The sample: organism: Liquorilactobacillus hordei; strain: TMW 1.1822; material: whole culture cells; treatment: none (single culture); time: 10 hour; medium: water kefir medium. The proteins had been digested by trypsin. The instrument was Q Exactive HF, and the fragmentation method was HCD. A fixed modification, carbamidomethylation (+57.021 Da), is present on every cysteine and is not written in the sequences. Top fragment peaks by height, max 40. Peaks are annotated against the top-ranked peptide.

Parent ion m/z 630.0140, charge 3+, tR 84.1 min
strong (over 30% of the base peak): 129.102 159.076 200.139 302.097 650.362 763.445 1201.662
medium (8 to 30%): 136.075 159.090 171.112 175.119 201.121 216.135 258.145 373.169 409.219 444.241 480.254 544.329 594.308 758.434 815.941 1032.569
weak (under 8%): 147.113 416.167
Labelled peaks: 136.075 = imm. Y; 159.076 = b2; 171.112 = internal-LG; 175.119 = y1; 216.135 = internal-SK; 258.145 = b3; 373.169 = b4; 409.219 = y3; 480.254 = y4; 650.362 = y6; 758.434 = y14^2; 763.445 = y7; 815.941 = y15^2; 1201.662 = y11
Best candidate: TGVDVSKPNNLLGLAYAR
Est. probability: 99%
Mods: none; Calculated monoisotopic mass: 1887.0214 Da; Share of listed intensity explained: 66%; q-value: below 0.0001; Source protein: tRNA(Met) cytidine acetate ligase (tmcAL, A0A3Q8CDQ3); Position in protein: 142-159; Organism: Liquorilactobacillus hordei